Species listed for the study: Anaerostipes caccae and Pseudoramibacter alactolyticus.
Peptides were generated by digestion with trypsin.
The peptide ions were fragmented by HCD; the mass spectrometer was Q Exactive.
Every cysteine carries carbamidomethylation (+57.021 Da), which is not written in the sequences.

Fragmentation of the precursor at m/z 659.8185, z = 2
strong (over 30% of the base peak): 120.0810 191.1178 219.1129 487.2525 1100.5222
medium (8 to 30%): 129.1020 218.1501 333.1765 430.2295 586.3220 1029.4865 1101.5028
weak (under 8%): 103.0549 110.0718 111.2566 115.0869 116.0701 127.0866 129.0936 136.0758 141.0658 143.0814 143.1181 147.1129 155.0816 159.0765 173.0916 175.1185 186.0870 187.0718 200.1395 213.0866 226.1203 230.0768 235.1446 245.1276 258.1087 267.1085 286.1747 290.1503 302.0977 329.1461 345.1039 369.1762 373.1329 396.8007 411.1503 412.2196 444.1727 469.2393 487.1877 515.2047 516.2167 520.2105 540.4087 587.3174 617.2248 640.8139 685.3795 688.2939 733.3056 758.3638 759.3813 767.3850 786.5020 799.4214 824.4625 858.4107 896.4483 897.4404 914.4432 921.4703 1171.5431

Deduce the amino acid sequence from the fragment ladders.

The precursor, m/z 659.8185 with charge state 2+, has neutral mass 1317.622 Da.

y ions read from the C-terminal end; the starting point is water plus a proton (19.018):
y1 147.1129: +128.0951 = K
y2 218.1501: +71.0372 = A
y3 333.1765: +115.0264 = a mass that would fit D
y4 430.2295: +97.0530 = P
y5 487.2525: +57.0230 = G
y6 586.3220: +99.0695 = V
y7 685.3795: +99.0575 = V
y8 799.4214: +114.0419 = N
y9 914.4432: +115.0218 = D
y10 1029.4865: +115.0433 = D
y11 1100.5222: +71.0357 = A
y12 1171.5431: +71.0209 = A
Delta mass, final y ion to intact peptide (MH+): 147.09 = F

Take a proton (1.007) as the start and read the b series from the N-terminus:
b2 219.1129: +218.1056 = a mass that would fit A + F
b3 290.1503: +71.0374 = A
b5 520.2105: +230.0602 = a mass that would fit D + D
b7 733.3056: +213.0951 = a mass that would fit N + V

Partial sequence: FAADDNVVGP[115.0264 Da]AK.

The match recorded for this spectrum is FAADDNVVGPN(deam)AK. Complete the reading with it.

115.0264 Da is N(deam), whose residues add up to 115.027.
Its calculated mass is 1317.620 Da, and the precursor gives 1317.622.

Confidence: confident
Annotation: 147.1129 y1 +K, 218.1501 y2 +A, 333.1765 y3 +N(deam), 430.2295 y4 +P, 487.2525 y5 +G, 586.3220 y6 +V, 685.3795 y7 +V, 799.4214 y8 +N, 914.4432 y9 +D, 1029.4865 y10 +D, 1100.5222 y11 +A, 1171.5431 y12 +A, 219.1129 b2 +FA, 290.1503 b3 +A, 520.2105 b5 +DD, 733.3056 b7 +NV, 1101.5028 b11, 129.1020 y1-18, 200.1395 y2-18, 412.2196 y4-18, 896.4483 y9-18, 897.4404 y9-17, 617.2248 b6-17, 191.1178 a2, 115.0869 internal AA-28, 127.0866 internal GP-28, 143.0814 internal AA, 155.0816 internal GP, 159.0765 internal AD-28, 187.0718 internal AD, 213.0866 internal PN(deam), 230.0768 internal DN, 258.1087 internal AAD, 302.0977 internal ADD, 329.1461 internal DNV, 345.1039 internal DDN, 369.1762 internal VGPN(deam), 373.1329 internal AADD, 444.1727 internal DDNV, 120.0810 imm. F